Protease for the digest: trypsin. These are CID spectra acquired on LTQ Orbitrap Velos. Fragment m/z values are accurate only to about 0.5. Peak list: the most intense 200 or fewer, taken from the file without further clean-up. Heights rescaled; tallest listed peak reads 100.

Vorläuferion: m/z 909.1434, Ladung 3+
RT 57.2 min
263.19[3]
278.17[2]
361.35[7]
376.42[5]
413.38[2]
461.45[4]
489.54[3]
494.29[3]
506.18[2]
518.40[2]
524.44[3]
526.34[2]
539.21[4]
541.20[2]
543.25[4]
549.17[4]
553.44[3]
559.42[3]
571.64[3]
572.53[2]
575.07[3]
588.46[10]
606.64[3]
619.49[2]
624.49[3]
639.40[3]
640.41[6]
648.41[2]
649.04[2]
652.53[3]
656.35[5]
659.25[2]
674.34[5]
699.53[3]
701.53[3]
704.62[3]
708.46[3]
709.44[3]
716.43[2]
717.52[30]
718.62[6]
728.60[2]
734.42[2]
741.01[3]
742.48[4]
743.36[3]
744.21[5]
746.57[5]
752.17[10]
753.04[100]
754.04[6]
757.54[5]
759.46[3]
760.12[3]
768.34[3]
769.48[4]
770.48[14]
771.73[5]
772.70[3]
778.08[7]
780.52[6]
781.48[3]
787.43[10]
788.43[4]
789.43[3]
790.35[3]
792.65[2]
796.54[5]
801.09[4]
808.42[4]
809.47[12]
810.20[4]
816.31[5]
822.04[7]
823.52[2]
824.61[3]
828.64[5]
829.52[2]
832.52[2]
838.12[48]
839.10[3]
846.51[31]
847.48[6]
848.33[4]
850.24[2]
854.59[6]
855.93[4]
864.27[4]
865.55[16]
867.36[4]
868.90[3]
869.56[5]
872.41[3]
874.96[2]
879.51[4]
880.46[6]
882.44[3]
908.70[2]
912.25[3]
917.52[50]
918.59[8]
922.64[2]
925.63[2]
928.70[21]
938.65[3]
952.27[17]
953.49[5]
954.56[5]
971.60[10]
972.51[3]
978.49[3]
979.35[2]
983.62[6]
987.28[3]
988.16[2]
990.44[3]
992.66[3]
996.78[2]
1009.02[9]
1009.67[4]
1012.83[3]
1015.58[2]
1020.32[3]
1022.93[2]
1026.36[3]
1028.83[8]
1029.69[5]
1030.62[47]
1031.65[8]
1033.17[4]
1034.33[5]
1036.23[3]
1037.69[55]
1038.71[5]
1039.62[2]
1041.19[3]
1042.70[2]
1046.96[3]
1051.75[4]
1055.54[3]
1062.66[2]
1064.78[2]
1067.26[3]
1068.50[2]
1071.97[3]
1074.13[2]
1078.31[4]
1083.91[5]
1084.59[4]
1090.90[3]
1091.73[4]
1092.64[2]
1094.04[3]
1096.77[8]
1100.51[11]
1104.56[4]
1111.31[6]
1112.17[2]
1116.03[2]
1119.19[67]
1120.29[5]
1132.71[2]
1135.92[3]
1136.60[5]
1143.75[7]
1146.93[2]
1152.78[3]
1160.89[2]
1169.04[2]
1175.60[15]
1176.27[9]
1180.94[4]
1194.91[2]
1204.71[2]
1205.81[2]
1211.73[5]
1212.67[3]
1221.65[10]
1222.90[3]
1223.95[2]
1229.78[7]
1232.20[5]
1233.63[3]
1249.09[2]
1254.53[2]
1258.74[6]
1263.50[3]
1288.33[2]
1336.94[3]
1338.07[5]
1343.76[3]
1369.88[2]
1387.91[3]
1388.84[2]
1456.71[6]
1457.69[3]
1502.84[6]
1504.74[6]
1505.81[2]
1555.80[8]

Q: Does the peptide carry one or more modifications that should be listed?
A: No.

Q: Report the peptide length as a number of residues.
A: It has 24 residues.

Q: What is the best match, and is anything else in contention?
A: VYLIYGNDLGLPPVDLDLDKEAHR (very strong)

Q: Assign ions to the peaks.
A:
263.19  b2
640.41  y5
753.04  y13(2+)
809.47  y14(2+)
823.52  b7
838.12  y15(2+)
952.27  y17(2+)
1009.02  y18(2+)
1037.69  y19(2+)
1119.19  y20(2+)
1175.60  y21(2+)
1221.65  b11
1504.74  y13
1505.81  y13 M+1

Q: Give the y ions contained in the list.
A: y5, y13, y14, y15, y17, y18, y19, y20 and y21.